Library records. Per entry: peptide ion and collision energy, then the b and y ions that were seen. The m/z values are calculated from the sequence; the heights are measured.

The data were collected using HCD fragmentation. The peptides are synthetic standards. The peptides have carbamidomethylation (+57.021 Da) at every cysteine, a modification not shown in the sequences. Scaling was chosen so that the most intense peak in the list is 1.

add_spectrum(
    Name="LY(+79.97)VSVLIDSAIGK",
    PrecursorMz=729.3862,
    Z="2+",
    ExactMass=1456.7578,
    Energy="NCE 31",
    mz=np.array([147.113, 204.134, 317.218, 357.121, 388.255, 456.189, 475.287, 543.221, 590.314, 642.290, 703.398, 755.374, 816.483, 868.458, 915.551, 1002.583, 1101.651, 1344.681]),
    I=np.array([0.050, 0.160, 0.110, 1.000, 0.070, 0.410, 0.140, 0.190, 0.230, 0.080, 0.270, 0.060, 0.570, 0.020, 0.160, 0.590, 0.390, 0.080]),
    annotation=["y1", "y2", "y3", "b2", "y4", "b3", "y5", "b4", "y6", "b5", "y7", "b6", "y8", "b7", "y9", "y10", "y11", "y12"]
)

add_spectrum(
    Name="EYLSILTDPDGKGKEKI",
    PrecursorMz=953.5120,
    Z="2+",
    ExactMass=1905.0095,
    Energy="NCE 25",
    mz=np.array([260.197, 293.113, 389.239, 406.197, 493.229, 574.356, 606.313, 719.397, 750.917, 759.472, 807.459, 823.917, 887.965, 888.991, 935.472, 971.552, 1086.579, 1187.627, 1300.711, 1413.795, 1500.827]),
    I=np.array([0.117, 0.245, 0.074, 0.138, 0.213, 0.128, 0.138, 0.117, 0.223, 0.277, 0.223, 0.053, 0.436, 0.053, 0.340, 1.000, 0.202, 0.404, 0.489, 0.096, 0.085]),
    annotation=["y2", "b2", "y3", "b3", "b4", "y5", "b5", "b6", "y14^2", "y7", "y15^2", "b15^2", "b16^2", "y16^2", "b8", "y9", "y10", "y11", "y12", "y13", "y14"]
)

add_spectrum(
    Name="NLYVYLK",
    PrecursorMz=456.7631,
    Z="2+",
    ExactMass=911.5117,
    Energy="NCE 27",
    mz=np.array([147.113, 228.134, 260.197, 343.200, 391.198, 399.742, 423.260, 522.329, 685.392, 798.476]),
    I=np.array([0.120, 0.220, 0.130, 0.020, 0.070, 0.020, 0.270, 0.330, 1.000, 0.070]),
    annotation=["y1", "b2", "y2", "y5^2", "b3", "y6^2", "y3", "y4", "y5", "y6"]
)

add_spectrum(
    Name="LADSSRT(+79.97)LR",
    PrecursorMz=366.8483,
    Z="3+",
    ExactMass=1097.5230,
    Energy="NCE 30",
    mz=np.array([175.119, 185.128, 288.203, 400.195, 493.227]),
    I=np.array([1.000, 0.210, 0.360, 0.560, 0.390]),
    annotation=["y1", "b2", "y2", "y6^2", "y8^2"]
)

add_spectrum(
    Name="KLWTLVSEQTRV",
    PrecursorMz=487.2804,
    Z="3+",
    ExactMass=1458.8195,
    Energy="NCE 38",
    mz=np.array([118.086, 242.186, 274.187, 375.235, 428.266, 503.294, 529.313, 632.336, 642.397, 719.368, 741.466, 818.437]),
    I=np.array([0.020, 0.050, 0.070, 0.240, 0.090, 0.590, 0.190, 0.260, 0.380, 1.000, 0.050, 0.130]),
    annotation=["y1", "b2", "y2", "y3", "b3", "y4", "b4", "y5", "b5", "y6", "b6", "y7"]
)

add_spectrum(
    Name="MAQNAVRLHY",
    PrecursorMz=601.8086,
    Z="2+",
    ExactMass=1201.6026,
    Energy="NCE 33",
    mz=np.array([182.081, 203.085, 319.140, 331.143, 386.200, 500.770, 511.272, 516.224, 536.288, 588.325, 687.394, 758.431, 771.393, 872.474, 884.477, 1000.532, 1071.569]),
    I=np.array([0.800, 0.230, 0.340, 0.140, 0.090, 0.220, 0.160, 0.090, 0.370, 0.240, 0.360, 0.480, 0.250, 1.000, 0.350, 0.460, 0.170]),
    annotation=["y1", "b2", "y2", "b3", "b7^2", "y8^2", "b9^2", "b5", "y9^2", "y4", "y5", "y6", "b7", "y7", "b8", "y8", "y9"]
)

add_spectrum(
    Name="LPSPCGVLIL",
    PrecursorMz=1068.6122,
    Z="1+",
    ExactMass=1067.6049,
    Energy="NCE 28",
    mz=np.array([211.144, 298.176, 395.229, 555.260, 711.349, 771.443, 824.433, 858.475, 937.518, 955.528]),
    I=np.array([0.040, 0.020, 0.010, 0.100, 0.900, 0.620, 1.000, 0.110, 0.880, 0.180]),
    annotation=["b2", "b3", "b4", "b5", "b7", "y7", "b8", "y8", "b9", "y9"]
)

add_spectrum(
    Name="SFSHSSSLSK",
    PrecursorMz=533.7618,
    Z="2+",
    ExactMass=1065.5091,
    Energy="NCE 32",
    mz=np.array([147.113, 234.145, 235.108, 322.140, 347.229, 373.196, 416.712, 434.261, 459.199, 460.709, 490.246, 521.293, 546.231, 608.325, 633.263, 720.295, 745.384, 832.416, 920.411, 979.484]),
    I=np.array([0.490, 0.610, 0.480, 0.080, 0.090, 0.890, 1.000, 0.090, 0.160, 0.020, 0.240, 0.250, 0.160, 1.000, 0.060, 0.170, 0.440, 0.870, 0.100, 0.030]),
    annotation=["y1", "y2", "b2", "b3", "y3", "y7^2", "y8^2", "y4", "b4", "b9^2", "y9^2", "y5", "b5", "y6", "b6", "b7", "y7", "y8", "b9", "y9"]
)

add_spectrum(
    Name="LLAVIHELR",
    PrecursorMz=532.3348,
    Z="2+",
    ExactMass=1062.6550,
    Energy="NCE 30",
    mz=np.array([175.119, 227.175, 277.656, 288.203, 298.213, 334.198, 383.732, 397.281, 417.246, 419.251, 475.793, 554.305, 667.389, 766.457, 776.466, 837.494, 950.578]),
    I=np.array([0.110, 0.490, 0.090, 0.150, 0.370, 0.130, 0.150, 0.130, 0.120, 0.540, 0.270, 0.480, 0.610, 0.340, 0.030, 1.000, 0.080]),
    annotation=["y1", "b2", "y4^2", "y2", "b3", "y5^2", "y6^2", "b4", "y3", "y7^2", "y8^2", "y4", "y5", "y6", "b7", "y7", "y8"]
)

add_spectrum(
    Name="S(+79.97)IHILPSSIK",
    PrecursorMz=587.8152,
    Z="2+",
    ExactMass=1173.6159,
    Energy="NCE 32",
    mz=np.array([147.113, 260.197, 347.229, 418.149, 434.261, 447.774, 504.316, 531.233, 531.314, 644.398, 757.482, 894.541, 915.434]),
    I=np.array([0.670, 0.200, 0.080, 0.200, 0.150, 1.000, 0.060, 0.110, 0.640, 0.700, 0.790, 0.110, 0.040]),
    annotation=["y1", "y2", "y3", "b3", "y4", "y8^2", "y9^2", "b4", "y5", "y6", "y7", "y8", "b8"]
)

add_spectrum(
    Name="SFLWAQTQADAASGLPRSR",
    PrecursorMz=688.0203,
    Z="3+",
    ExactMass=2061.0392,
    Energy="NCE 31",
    mz=np.array([175.119, 235.108, 262.151, 348.192, 457.762, 515.275, 534.271, 550.794, 605.308, 614.823, 665.347, 729.376, 733.367, 764.895, 857.935, 914.477, 1029.544]),
    I=np.array([0.070, 0.410, 0.010, 0.170, 0.170, 0.030, 0.050, 0.080, 0.050, 0.110, 0.340, 0.390, 0.010, 1.000, 0.700, 0.250, 0.020]),
    annotation=["y1", "b2", "y2", "b3", "y9^2", "y10^2", "b4", "y11^2", "b5", "y12^2", "y13^2", "y14^2", "b6", "y15^2", "y16^2", "y17^2", "y10"]
)